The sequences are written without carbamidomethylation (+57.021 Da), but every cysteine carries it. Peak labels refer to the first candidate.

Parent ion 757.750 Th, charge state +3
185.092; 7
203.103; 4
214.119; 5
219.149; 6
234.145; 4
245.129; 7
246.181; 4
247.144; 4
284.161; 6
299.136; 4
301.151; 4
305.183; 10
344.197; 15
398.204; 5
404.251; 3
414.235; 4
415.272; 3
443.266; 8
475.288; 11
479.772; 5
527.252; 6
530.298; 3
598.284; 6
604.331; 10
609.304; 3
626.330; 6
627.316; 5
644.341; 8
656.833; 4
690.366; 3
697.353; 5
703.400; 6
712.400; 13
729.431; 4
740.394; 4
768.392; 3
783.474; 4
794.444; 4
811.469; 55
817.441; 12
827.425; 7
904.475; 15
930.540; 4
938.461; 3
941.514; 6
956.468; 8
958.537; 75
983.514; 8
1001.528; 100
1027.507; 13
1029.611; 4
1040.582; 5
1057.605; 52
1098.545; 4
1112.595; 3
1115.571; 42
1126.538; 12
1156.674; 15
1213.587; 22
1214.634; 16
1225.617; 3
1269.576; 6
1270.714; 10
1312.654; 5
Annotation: y(10) 1001.528, b(9) 958.537, b(8) 811.469, b(10) 1057.605, y(11) 1115.571, y(12) 1214.634, y(9) 904.475, b(11) 1156.674, b(7) 712.400, y(8) 817.441, y(5) 475.288, y(6) 604.331, y(3) 305.183, b(12) 1270.714, y(10)-H2O 983.514, int(PS) 185.092, y(7) 703.400, b(5)-NH3(2+) 284.161, b(9)-NH3 941.514, int(VF-CO) 219.149, int(PSNVEA) 598.284, int(VNPS) 398.204, b(10)-NH3 1040.582, int(VN) 214.119, b(9)(2+) 479.772, a(10) 1029.611, y(2) 234.145, b(8)-NH3 794.444, a(8) 783.474, y(11)-NH3 1098.545, int(VF) 247.144, int(SNV) 301.151, a(9) 930.540, int(NPS) 299.136, y(4) 404.251
Interpretation: KIVENAGVFVVNPSNVEAVASK (confidence 99%)
Modified residues: none; Chemical formula: C101H167N27O32; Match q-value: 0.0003; Protein's organism: Saccharomyces cerevisiae; Precursor neutral mass: 2270.228 Da

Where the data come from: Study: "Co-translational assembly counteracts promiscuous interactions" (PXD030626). Derived from Saccharomyces cerevisiae. Proteolysis was carried out with trypsin. The instrument in this experiment was Orbitrap Fusion Lumos. Multiply charged fragments may be listed at their singly charged m/z, since the data were charge-deconvoluted.